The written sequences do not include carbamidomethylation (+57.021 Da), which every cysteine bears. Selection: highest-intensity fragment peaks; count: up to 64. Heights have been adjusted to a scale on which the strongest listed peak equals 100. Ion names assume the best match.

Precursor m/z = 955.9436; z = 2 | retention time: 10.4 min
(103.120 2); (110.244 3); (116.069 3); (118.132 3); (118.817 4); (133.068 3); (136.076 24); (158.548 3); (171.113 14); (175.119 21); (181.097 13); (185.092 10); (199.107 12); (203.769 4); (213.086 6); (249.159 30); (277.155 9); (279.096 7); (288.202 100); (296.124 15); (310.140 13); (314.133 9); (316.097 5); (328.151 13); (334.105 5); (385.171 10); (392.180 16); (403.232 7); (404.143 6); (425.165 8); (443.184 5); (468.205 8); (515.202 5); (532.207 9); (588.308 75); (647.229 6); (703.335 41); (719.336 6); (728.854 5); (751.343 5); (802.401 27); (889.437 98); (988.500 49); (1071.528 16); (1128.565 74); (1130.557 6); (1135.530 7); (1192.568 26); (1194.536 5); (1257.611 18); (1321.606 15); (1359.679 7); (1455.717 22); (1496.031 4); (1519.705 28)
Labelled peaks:
136.076	immonium Y
171.113	PT-CO internal
175.119	y1
181.097	PT-H2O internal
185.092	DP-CO internal
199.107	PT internal
213.086	DP internal
249.159	a2
277.155	b2
279.096	YD internal
288.202	y2
296.124	DPT-H2O internal
310.140	PTE-H2O internal
314.133	DPT internal
316.097	EGM[Oxidation]-H2O internal
328.151	PTE internal
334.105	EGM[Oxidation] internal
385.171	PTEG internal
392.180	b3
403.232	y3
532.207	PTEGM[Oxidation] internal
588.308	y5
703.335	y6
719.336	b6
751.343	y14-H2O^2
802.401	y7
889.437	y8
988.500	y9
1128.565	y11-CH4SO
1135.530	y10
1192.568	y11
1257.611	y12-CH4SO
1321.606	y12
1455.717	y14-CH4SO
1519.705	y14
Best match: LYDPTEGM[Oxidation]VSVDGQDIR, probability 99%
Molecular formula: C80H127N21O31S
Theoretical neutral mass: 1909.8728 Da
Precursor mass error: -0.1 ppm
Share of listed intensity explained: 89%
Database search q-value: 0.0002
Residues whose order the peaks leave open: L1-Y2, P4-T5, G13-Q14

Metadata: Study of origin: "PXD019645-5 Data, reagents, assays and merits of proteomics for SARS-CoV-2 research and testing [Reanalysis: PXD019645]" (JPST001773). Protein cleavage by trypsin. The data come from Orbitrap Fusion Lumos.